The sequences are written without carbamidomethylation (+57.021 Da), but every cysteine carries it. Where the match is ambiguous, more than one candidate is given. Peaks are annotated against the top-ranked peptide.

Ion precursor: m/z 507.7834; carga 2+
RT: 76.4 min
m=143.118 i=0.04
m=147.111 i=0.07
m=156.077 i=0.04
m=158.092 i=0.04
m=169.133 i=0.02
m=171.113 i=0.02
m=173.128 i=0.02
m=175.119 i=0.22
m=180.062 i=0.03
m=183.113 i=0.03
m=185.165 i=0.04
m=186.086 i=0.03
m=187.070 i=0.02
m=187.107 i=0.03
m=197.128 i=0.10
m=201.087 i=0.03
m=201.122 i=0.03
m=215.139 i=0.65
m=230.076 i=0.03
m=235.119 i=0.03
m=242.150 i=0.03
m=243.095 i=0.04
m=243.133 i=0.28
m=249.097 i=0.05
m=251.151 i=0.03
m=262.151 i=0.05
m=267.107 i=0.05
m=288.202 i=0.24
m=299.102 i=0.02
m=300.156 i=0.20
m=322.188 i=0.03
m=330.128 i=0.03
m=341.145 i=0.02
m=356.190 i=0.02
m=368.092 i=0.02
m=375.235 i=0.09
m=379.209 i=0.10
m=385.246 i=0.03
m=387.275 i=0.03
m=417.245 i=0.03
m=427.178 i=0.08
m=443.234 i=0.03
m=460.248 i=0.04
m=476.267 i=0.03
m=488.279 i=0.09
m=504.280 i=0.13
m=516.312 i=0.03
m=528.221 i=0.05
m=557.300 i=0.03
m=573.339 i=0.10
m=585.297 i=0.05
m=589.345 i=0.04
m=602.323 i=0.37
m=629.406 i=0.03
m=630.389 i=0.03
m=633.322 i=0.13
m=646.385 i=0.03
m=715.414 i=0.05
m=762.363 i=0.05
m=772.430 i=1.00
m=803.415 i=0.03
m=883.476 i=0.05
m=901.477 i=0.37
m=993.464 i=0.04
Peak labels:
175.119: y1 +R
288.202: y2 +I
417.245: y3 +E
488.279: y4 +A
602.323: y5 +N
715.414: y6 +L
772.430: y7 +G
901.477: y8 +E
243.133: b2 +LE
300.156: b3 +G
158.092: y1-NH3
585.297: y5-NH3
883.476: y8-H2O
215.139: a2
143.118: int(GL-CO)
171.113: int(GL)
186.086: int(NA)
187.070: int(EG)
201.087: int(AE)
356.190: int(GLNA)
What it could be:
1) LEGLNAEIR | 99%
Modifications: none | Calculated monoisotopic mass: 1013.5506 Da | Intensity explained: 66% | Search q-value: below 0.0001 | From protein: Ribonuclease Y 2 (rny2, Q6ML54) | Location: 315-323 | Order not shown by the fragments: none

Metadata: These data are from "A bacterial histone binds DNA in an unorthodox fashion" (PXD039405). Recorded for this sample: organism: Bdellovibrio bacteriovorus; material: cells; extract: whole cell extract; method: Q Exactive, HCD, 120 min gradient. Digest: trypsin. Fragmentation = HCD.